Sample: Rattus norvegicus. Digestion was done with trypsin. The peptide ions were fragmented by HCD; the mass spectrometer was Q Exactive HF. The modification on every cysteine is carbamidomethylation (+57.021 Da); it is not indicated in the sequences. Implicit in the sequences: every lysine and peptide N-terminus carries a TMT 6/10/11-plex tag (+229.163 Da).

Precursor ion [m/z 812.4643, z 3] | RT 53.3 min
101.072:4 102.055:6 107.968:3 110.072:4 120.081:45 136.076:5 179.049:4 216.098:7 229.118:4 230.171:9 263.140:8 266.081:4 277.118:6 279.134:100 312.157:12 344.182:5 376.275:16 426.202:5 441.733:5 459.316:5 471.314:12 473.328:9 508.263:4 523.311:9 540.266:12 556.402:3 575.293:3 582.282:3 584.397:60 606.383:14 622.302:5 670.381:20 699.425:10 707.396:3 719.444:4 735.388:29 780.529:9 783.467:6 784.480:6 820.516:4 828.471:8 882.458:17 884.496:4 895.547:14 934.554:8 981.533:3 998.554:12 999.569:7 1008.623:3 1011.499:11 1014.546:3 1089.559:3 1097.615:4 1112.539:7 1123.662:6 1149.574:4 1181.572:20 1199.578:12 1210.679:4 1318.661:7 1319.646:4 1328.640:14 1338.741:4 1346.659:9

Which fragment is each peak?
376.275 (y(1)+); 523.311 (y(2)+); 670.381 (y(3)+); 783.467 (y(4)+); 884.496 (y(5)+); 998.554 (y(6)+); 1097.615 (y(7)+); 471.314 (b(3)+); 584.397 (b(4)+); 780.529 (b(6)+); 895.547 (b(7)+); 1008.623 (b(8)+); 1123.662 (b(9)+); 1210.679 (b(10)+); 1338.741 (b(11)+); 459.316 (y(2)-CH4SO+); 606.383 (y(3)-CH4SO+); 820.516 (y(5)-CH4SO+); 934.554 (y(6)-CH4SO+); 981.533 (y(6)-NH3+); 556.402 (a(4)+); 312.157 (internal-PVD); 540.266 (internal-PVDLD); 101.072 (Imm-Q); 120.081 (Imm-F); 230.171 (cleaved tag)

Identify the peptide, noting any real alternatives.
GIAIPVDLDSQVNTLFM(+15.99)K (secure, 99%)